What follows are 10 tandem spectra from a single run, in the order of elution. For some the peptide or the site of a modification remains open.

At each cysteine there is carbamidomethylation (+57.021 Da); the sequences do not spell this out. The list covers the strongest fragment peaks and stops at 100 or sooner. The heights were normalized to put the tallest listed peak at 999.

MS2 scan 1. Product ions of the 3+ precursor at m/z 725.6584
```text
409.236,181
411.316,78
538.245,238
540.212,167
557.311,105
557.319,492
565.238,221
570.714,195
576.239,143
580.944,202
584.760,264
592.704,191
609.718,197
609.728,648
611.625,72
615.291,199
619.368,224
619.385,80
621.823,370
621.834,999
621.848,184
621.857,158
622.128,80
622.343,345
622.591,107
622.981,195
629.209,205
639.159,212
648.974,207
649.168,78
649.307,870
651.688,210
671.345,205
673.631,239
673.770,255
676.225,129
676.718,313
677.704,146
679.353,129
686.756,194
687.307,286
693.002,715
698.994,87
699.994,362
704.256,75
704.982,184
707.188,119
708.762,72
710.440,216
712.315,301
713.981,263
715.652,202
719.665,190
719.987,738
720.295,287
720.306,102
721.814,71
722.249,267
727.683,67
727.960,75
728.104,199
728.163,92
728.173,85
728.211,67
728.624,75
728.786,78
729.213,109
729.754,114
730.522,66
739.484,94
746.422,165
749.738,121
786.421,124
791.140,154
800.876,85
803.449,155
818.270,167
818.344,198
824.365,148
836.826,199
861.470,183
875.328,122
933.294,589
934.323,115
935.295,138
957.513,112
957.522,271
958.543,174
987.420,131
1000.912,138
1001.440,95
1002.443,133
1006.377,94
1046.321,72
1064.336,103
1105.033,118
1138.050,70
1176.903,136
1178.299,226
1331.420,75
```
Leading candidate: DDTSRY[Phospho]DERPGPSPLPHR, 0.85; else DDTS[Phospho]RYDERPGPSPLPHR, 0.10
Modified residues: phosphorylation on Y6 | Calculated monoisotopic mass: 2173.9542 Da | Matched intensity: 32% | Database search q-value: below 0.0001 | Precursor neutral mass: 2173.953 Da
Ion assignments (best match): 621.834 -> y11++; 719.987 -> precursor-NH3+++; 693.002 -> precursor-H3PO4+++; 609.728 -> b9++; 933.294 -> b7; 557.319 -> y10++; 957.522 -> y9; 619.368 -> y5; 648.974 -> y16+++; 615.291 -> y15+++; 686.756 -> b11++; 719.665 -> precursor-H2O+++; 409.236 -> y3; 818.270 -> b6; 803.449 -> y7; 1000.912 -> b17++; 679.353 -> y12++; 786.421 -> y7-NH3; 800.876 -> y13++

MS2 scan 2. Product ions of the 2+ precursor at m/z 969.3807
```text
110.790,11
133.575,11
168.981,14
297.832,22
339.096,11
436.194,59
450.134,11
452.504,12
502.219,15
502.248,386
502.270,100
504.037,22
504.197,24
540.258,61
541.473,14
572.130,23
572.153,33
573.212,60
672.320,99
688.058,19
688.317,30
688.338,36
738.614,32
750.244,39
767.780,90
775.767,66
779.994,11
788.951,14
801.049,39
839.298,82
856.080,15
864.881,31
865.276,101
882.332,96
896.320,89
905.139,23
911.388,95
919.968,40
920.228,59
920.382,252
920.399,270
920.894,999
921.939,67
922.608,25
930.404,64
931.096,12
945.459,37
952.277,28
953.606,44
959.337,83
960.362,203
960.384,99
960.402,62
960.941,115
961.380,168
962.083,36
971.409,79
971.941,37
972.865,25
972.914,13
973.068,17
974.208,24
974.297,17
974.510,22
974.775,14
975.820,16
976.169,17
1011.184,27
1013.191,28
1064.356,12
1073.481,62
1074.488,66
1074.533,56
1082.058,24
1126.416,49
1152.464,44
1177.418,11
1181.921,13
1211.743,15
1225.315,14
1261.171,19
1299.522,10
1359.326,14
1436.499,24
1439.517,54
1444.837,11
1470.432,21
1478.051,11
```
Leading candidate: GHTAS[Phospho]ESDEQQWPEEK, 0.55; else GHT[Phospho]ASESDEQQWPEEK, 0.20; else GHTASES[Phospho]DEQQWPEEK, 0.10
Precursor neutral mass: 1936.747 Da
Ion assignments (best match): 502.248 -> y4; 920.399 -> precursor-H3PO4++; 865.276 -> b8; 960.384 -> precursor-H2O++; 896.320 -> b15++; 1074.488 -> y8 iso1; 1073.481 -> y8; 436.194 -> b5-H3PO4; 1152.464 -> b11-H3PO4; 750.244 -> b7; 688.338 -> y5; 1436.499 -> b12

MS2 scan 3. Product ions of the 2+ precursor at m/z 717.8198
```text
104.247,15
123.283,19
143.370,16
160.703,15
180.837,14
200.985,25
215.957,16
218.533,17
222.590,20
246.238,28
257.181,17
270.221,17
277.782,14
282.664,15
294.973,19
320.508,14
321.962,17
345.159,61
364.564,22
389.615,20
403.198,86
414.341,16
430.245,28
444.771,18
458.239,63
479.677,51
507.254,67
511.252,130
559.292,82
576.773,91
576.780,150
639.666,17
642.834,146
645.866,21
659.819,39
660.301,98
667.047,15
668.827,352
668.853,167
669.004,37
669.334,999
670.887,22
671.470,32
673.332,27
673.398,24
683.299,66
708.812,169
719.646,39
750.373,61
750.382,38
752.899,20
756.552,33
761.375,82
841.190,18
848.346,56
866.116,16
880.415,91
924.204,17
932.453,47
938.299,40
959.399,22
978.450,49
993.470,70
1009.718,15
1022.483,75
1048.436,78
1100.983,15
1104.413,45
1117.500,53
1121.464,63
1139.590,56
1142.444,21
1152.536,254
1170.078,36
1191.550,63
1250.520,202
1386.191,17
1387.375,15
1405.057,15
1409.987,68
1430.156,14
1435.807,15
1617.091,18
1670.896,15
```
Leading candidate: ALMAAEDKYS[Phospho]QK, 0.99
Modified residues: phosphorylation on S10 | Calculated monoisotopic mass: 1433.6262 Da | Matched intensity: 31% | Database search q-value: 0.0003 | Precursor neutral mass: 1433.625 Da
Ion assignments: 668.827 -> precursor-H3PO4++; 1152.536 -> y10-H3PO4; 1250.520 -> y10; 708.812 -> precursor-H2O++; 511.252 -> y9-H3PO4++; 576.773 -> y10-H3PO4++; 1048.436 -> y8; 993.470 -> b9; 507.254 -> y4-H3PO4; 458.239 -> b5; 848.346 -> y6; 750.382 -> y6-H3PO4; 430.245 -> a5; 959.399 -> y7-H2O; 1142.444 -> b10-H2O

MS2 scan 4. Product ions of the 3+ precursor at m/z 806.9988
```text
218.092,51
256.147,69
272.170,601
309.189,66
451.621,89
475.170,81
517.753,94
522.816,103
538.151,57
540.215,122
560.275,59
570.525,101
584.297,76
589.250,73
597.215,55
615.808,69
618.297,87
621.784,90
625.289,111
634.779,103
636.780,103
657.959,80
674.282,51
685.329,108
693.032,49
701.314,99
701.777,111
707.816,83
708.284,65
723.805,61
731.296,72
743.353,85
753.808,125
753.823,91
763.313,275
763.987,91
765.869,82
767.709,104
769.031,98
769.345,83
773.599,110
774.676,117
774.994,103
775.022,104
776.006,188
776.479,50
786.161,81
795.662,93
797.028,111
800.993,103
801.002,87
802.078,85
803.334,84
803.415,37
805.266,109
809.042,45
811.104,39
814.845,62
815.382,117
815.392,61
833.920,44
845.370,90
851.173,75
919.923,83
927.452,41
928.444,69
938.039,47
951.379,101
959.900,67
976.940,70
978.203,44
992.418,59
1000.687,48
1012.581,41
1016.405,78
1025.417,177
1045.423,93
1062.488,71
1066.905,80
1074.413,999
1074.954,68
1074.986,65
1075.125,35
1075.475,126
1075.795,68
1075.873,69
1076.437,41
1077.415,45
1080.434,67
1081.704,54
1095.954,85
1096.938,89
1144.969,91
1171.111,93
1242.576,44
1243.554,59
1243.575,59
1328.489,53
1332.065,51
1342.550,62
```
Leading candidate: MPTQSEEEKLS[Phospho]PS[Phospho]PTTEDPR, 0.90
Modified residues: phosphorylation on S11 and phosphorylation on S13 | Calculated monoisotopic mass: 2417.9699 Da | Matched intensity: 33% | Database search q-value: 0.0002 | Precursor neutral mass: 2417.975 Da
Ion assignments: 1074.413 -> b18++; 272.170 -> y2; 763.313 -> y19+++; 1025.417 -> b18-H3PO4++; 753.808 -> b13-H3PO4++; 540.215 -> y9++; 800.993 -> precursor-H2O+++; 701.314 -> y6-NH3; 1045.423 -> y17++; 621.784 -> b11-H3PO4++; 1095.954 -> y18++; 803.334 -> b7; 475.170 -> int(SEEE); 815.392 -> y7; 1243.575 -> b11-H3PO4 iso1; 674.282 -> b6; 1242.576 -> b11-H3PO4

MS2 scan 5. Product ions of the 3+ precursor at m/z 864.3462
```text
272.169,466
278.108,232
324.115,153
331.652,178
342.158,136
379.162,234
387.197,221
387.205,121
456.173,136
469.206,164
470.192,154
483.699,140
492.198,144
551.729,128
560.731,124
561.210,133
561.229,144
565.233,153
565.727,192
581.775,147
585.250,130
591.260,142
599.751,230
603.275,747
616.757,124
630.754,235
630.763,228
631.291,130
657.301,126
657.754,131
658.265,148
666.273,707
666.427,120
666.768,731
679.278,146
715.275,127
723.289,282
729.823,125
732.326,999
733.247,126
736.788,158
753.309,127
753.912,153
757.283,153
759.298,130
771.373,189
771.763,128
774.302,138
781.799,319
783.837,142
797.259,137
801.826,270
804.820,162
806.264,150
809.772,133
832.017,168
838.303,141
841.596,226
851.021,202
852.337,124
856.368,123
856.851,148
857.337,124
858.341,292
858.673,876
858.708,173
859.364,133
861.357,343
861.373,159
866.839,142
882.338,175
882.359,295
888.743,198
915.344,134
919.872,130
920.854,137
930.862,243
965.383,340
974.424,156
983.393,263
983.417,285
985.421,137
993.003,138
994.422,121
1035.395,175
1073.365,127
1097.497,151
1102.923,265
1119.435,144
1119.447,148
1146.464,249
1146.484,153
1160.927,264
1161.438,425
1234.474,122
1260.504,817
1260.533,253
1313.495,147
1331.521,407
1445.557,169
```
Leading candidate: RVS[Phospho]VCAETYNPDEEEEDTDPR, 0.98
Modified residues: phosphorylation on S3 | Calculated monoisotopic mass: 2590.0167 Da | Matched intensity: 49% | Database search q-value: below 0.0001 | Precursor neutral mass: 2590.017 Da
Ion assignments: 732.326 -> y6; 858.673 -> precursor-NH3+++; 1260.504 -> b10; 603.275 -> y5; 666.273 -> y11++; 272.169 -> y2; 1331.521 -> y11; 861.357 -> y7; 965.383 -> b8-H2O; 882.359 -> b7; 858.341 -> precursor-H2O+++; 723.289 -> y12++; 1102.923 -> b18++; 983.393 -> b8; 1146.464 -> b9; 630.754 -> b10++; 379.162 -> int(TYN); 387.197 -> y3; 1035.395 -> y17++; 1445.557 -> y12; 804.820 -> y13++; 736.788 -> b12++; 565.233 -> b9-NH3++; 856.851 -> b14-H2O++; 1119.447 -> y9; 581.775 -> b10-H3PO4++; 1313.495 -> y11-H2O; 679.278 -> b11++; 492.198 -> b8++; 483.699 -> b8-NH3++; 456.173 -> int(NPDE); 657.754 -> y11-NH3++; 919.872 -> y15++; 753.309 -> b6; 857.337 -> b14-NH3++; 1234.474 -> y10

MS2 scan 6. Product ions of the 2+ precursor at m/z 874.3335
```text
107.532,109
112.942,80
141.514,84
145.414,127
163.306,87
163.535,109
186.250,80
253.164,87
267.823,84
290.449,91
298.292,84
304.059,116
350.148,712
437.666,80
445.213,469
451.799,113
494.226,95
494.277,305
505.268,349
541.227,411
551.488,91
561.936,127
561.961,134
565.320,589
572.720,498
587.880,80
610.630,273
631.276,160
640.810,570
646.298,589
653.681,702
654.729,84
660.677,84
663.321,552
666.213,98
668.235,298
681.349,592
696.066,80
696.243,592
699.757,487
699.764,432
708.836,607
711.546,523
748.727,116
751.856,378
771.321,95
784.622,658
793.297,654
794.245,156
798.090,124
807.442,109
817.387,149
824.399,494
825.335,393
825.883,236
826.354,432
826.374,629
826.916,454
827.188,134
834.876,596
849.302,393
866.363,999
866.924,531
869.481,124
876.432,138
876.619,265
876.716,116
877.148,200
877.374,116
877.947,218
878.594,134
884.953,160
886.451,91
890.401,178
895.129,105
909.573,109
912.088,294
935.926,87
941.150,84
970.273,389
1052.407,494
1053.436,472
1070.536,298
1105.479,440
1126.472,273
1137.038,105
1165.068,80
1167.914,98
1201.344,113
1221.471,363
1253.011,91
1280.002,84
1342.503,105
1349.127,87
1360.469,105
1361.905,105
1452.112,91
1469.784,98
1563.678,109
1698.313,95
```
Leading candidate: YWCDAEY[Phospho]DAYRR, 0.85
Modified residues: phosphorylation on Y7 | Calculated monoisotopic mass: 1746.6498 Da | Matched intensity: 17% | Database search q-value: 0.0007 | Precursor neutral mass: 1746.652 Da
Ion assignments: 350.148 -> b2; 696.243 -> b5; 565.320 -> y4; 663.321 -> y5-NH3; 1052.407 -> y7; 699.764 -> y10++; 825.335 -> precursor-H3PO4++; 1221.471 -> y9-NH3; 494.277 -> y3

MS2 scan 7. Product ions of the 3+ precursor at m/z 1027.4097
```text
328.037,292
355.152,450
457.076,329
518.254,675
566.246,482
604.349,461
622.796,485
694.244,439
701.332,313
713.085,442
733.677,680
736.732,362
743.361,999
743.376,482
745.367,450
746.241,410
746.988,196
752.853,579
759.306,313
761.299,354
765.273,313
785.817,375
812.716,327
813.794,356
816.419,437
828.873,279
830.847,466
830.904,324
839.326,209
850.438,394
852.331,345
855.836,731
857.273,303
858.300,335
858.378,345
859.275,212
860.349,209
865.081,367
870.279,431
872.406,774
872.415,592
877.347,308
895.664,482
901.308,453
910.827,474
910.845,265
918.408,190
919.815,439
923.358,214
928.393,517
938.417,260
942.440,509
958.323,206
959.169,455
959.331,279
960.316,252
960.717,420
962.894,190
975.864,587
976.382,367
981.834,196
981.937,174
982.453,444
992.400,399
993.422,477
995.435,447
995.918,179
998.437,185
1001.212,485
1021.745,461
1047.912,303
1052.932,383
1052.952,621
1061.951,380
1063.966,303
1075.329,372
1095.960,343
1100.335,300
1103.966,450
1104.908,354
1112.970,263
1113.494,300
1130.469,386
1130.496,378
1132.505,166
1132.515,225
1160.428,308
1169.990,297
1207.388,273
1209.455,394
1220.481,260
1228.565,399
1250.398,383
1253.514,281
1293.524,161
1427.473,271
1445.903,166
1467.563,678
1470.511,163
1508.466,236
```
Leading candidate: S[Phospho]ISCEEATCSDTSESILEEEPQENQK, 0.65; else SIS[Phospho]CEEATCSDTSESILEEEPQENQK, 0.20
Precursor neutral mass: 3079.207 Da
Ion assignments (best match): 743.361 -> y6; 872.406 -> y15-NH3++; 518.254 -> y4; 1052.952 -> y18-H2O++; 872.415 -> y7; 1021.745 -> precursor-NH3+++; 1103.966 -> y19-NH3++; 1061.951 -> y18++; 1130.496 -> y9; 759.306 -> b7-H3PO4; 857.273 -> b7; 1100.335 -> b9-H2O; 938.417 -> y16++; 1508.466 -> b13; 860.349 -> b8-H3PO4; 958.323 -> b8; 981.937 -> y17++

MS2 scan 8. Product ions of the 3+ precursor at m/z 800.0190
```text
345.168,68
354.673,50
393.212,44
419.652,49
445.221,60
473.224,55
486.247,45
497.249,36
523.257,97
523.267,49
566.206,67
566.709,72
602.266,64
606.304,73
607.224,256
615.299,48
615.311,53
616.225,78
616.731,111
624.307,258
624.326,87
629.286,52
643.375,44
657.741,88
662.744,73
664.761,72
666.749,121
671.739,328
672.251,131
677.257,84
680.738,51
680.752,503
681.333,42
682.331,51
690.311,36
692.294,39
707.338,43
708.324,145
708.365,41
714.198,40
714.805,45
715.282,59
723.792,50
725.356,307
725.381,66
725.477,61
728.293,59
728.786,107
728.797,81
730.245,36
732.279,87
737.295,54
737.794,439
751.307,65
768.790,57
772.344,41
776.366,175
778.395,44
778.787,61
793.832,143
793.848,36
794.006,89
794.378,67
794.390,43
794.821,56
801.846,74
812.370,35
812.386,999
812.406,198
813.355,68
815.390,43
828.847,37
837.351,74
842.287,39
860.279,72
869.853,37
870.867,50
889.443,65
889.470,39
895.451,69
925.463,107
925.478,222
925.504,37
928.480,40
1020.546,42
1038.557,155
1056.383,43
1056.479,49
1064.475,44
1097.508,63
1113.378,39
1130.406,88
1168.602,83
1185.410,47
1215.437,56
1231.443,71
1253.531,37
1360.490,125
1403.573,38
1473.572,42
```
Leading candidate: DGVNKDY[Phospho]EETELISTTANYR, 0.90
Modified residues: phosphorylation on Y7 | Calculated monoisotopic mass: 2397.0373 Da | Matched intensity: 51% | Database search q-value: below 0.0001 | Precursor neutral mass: 2397.035 Da
Ion assignments: 812.386 -> y7; 680.752 -> b11++; 671.739 -> b11-H2O++; 725.356 -> y6; 624.307 -> y5; 607.224 -> b10-H2O++; 925.478 -> y8; 1038.557 -> y9; 708.324 -> y6-NH3; 793.832 -> b13++; 1360.490 -> b11; 616.731 -> b10++ iso1; 728.786 -> b12-NH3++; 794.006 -> precursor-H2O+++; 1130.406 -> b9; 728.797 -> b12-H2O++ iso1; 616.225 -> b10++; 837.351 -> b14++; 606.304 -> y5-H2O; 1231.443 -> b10; 794.378 -> y7-H2O; 728.293 -> b12-H2O++; 473.224 -> int(ETEL); 737.295 -> b12++; 629.286 -> b6; 354.673 -> y6-NH3++; 523.267 -> y4; 707.338 -> y6-H2O; 1020.546 -> y9-H2O; 1473.572 -> b12; 1113.378 -> b9-NH3; 828.847 -> b14-NH3++

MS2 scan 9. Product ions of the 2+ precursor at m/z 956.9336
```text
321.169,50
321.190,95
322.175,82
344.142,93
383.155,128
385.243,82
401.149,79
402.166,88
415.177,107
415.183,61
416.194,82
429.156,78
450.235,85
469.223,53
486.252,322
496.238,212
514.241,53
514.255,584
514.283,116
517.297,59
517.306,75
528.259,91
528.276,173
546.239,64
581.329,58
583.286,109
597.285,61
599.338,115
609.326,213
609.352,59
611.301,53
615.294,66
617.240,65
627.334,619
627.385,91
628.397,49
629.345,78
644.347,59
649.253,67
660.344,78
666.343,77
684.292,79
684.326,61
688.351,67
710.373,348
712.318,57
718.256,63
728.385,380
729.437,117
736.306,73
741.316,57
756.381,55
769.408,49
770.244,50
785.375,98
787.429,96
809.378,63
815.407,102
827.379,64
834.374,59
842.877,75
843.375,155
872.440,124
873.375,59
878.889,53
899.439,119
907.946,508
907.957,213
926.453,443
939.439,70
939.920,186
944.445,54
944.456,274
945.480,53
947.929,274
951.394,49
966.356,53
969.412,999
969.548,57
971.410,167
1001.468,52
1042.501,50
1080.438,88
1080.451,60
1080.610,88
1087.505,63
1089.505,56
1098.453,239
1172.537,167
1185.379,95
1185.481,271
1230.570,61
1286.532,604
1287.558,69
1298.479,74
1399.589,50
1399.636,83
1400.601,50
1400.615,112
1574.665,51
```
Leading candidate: EVDGLLTSEPMGS[Phospho]PVSSK, 0.90
Modified residues: phosphorylation on S13 | Calculated monoisotopic mass: 1911.8537 Da | Matched intensity: 59% | Precursor neutral mass: 1911.853 Da
Ion assignments: 969.412 -> y9; 627.334 -> b6; 1286.532 -> y12; 514.255 -> b5; 907.946 -> precursor-H3PO4++; 926.453 -> b9-H2O; 728.385 -> b7; 710.373 -> b7-H2O; 486.252 -> a5; 944.456 -> b9; 947.929 -> precursor-H2O++; 1185.481 -> y11; 1098.453 -> y10; 609.326 -> b6-H2O; 496.238 -> b5-H2O; 1172.537 -> b11; 383.155 -> b4-H2O; 599.338 -> a6; 815.407 -> b8; 785.375 -> y15++; 344.142 -> b3; 1080.438 -> y10-H2O; 1399.636 -> y13; 385.243 -> int(GLLT); 684.292 -> y6; 842.877 -> y16++; 1087.505 -> y11-H3PO4; 415.183 -> int(TSEP); 517.297 -> y5; 834.374 -> y16-NH3++; 741.316 -> y7; 1574.665 -> b15-H2O; 951.394 -> y9-H2O

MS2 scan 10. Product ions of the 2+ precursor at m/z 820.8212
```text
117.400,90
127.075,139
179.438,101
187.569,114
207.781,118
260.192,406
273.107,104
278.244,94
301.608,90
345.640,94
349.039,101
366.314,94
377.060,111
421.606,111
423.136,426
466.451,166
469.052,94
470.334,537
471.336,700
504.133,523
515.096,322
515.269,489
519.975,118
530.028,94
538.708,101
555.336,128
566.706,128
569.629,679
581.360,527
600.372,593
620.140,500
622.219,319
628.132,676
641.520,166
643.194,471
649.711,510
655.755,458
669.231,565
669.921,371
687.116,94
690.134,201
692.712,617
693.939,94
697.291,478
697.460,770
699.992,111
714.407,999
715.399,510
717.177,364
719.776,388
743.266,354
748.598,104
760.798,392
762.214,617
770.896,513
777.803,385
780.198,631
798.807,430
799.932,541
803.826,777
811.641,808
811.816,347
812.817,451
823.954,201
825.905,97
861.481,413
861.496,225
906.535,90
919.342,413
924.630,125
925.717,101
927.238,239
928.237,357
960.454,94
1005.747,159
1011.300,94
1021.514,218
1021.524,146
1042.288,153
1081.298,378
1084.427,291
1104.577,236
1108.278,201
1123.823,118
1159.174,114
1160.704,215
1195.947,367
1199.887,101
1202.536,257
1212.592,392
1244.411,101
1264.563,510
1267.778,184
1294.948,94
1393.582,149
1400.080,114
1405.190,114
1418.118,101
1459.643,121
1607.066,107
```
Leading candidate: SCEY[Phospho]CFDEPLLK, 0.99
Modified residues: phosphorylation on Y4 | Calculated monoisotopic mass: 1639.6299 Da | Matched intensity: 17% | Precursor neutral mass: 1639.628 Da
Ion assignments: 714.407 -> y6; 470.334 -> y4; 581.360 -> y5-H2O; 620.140 -> b4; 697.291 -> y10++; 861.481 -> y7; 260.192 -> y2; 811.816 -> precursor-H2O++; 927.238 -> b6; 1021.514 -> y8; 1042.288 -> b7; 1393.582 -> y10

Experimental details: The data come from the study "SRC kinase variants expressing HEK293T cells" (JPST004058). The specimen is from Homo sapiens. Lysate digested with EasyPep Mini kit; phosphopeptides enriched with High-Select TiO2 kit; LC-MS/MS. Experimental condition: strain: HEK293T; material: cell lysate; extract: TiO2 phosphopeptide enrichment. Proteins were proteolysed with trypsin.